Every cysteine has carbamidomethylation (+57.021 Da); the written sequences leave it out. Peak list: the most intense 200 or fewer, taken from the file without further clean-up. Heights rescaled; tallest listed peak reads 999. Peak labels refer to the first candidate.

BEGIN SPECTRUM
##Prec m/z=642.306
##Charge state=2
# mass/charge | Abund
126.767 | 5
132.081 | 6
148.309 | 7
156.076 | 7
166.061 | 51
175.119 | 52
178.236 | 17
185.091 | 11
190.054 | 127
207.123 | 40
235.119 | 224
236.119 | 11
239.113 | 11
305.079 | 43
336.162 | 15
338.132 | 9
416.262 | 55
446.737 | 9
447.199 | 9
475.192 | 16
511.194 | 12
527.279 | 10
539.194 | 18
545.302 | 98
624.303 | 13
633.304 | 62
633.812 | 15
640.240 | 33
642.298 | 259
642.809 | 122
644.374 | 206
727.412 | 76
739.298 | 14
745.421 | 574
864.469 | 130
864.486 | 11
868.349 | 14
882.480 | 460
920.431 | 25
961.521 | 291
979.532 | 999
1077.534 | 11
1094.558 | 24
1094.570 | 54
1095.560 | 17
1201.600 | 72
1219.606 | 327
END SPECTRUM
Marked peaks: y1 at 175.12 | b1 at 190.05 | a3 at 447.20 | b3 at 475.19 | y4 at 545.30 | parent-H2O 2+ at 633.30 | b5 at 739.30 | y8-NH3 at 1077.53 | y8 at 1094.56 | y8 M+1 at 1095.56
Plausible peptides: {"[+42.0106]-M[+15.9949]ERYTIEQR": 0.80, "[+42.0106]-M[+15.9949]ERYTEIQR": 0.10}
The peaks leave doubt about the order of one residue pair.
Observed mass: 1282.597 Da

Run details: The study's record names Spodoptera frugiperda and Trichoplusia ni. Sample details: strain: High Five; material: cells; extract: tryptic peptides, high pH reversed-phase prefractionated; method: MaxQuant Andromeda peak list, HCD FTMS. Proteolytic enzyme: trypsin. The software merged each recognised isotope cluster into one peak at charge 1.